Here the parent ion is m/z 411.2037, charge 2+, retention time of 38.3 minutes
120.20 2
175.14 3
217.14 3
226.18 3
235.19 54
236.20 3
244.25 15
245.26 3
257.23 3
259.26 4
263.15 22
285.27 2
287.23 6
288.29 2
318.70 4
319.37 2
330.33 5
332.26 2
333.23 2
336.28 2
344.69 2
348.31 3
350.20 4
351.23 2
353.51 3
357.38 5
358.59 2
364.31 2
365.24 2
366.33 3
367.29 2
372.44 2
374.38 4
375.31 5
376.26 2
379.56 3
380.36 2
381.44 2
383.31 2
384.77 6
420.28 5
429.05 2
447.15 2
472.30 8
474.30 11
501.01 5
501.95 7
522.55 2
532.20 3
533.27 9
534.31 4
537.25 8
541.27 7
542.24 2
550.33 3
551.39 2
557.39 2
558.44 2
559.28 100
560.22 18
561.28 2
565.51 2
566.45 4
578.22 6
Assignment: DFSDIPK [0.99]
Precursor mass error: -4.7 ppm
Measured neutral mass: 820.393 Da
What each peak is: 120.20 Imm-F | 235.19 a2 | 244.25 y2 | 263.15 b2 | 350.20 b3 | 357.38 y3 | 447.15 b4-18 | 472.30 y4 | 559.28 y5 | 578.22 b5

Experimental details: organism=Pseudomonas putida KT2440. Sample conditions: strain: KT2440; material: PHA granules; medium: M63 nitrogen-limited minimal medium with 15 mM sodium octanoate; time: 24 hours; extract: sucrose gradient granule isolation. The digest was prepared with trypsin. Spectra from LTQ Orbitrap Velos, fragmentation method CID. Fragments were measured at unit resolution, so match them within 0.5 m/z.